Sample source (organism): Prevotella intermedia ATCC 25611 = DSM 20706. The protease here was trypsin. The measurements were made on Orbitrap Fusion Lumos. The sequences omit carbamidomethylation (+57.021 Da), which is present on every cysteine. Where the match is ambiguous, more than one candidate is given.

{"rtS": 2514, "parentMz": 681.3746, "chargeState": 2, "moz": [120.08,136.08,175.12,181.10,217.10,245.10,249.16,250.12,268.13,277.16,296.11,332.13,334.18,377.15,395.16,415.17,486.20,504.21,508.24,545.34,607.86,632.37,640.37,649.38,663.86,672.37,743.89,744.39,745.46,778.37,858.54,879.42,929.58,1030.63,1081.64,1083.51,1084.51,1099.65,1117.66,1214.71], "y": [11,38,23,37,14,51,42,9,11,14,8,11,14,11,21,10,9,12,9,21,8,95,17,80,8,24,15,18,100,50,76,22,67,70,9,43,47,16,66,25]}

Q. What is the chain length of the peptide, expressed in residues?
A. 13 amino acid residues.

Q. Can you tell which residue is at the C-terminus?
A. Arginine [R].

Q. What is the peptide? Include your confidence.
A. M[+15.9949]PSTALLSSIVAR
Match confidence: 0.99
Alternatives: none found

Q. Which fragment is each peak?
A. 175.12 y1, 545.34 y5, 632.37 y6, 745.46 y7, 858.54 y8, 929.58 y9, 1030.63 y10, 1117.66 y11, 1214.71 y12, 607.86 y12 2+, 245.10 b2, 332.13 b3, 504.21 b5, 1099.65 y11-H2O, 181.10 b2-CH4SO, 268.13 b3-CH4SO, 415.17 b4-H2O, 486.20 b5-H2O, 217.10 a2, 649.38 parent-CH4SO 2+, 672.37 parent-H2O 2+
Probable second peptide in the scan: LYGFTPTEFER (2+), giving 277.16 b2, 334.18 b3, 778.37 y6, 879.42 y7, 1083.51 y9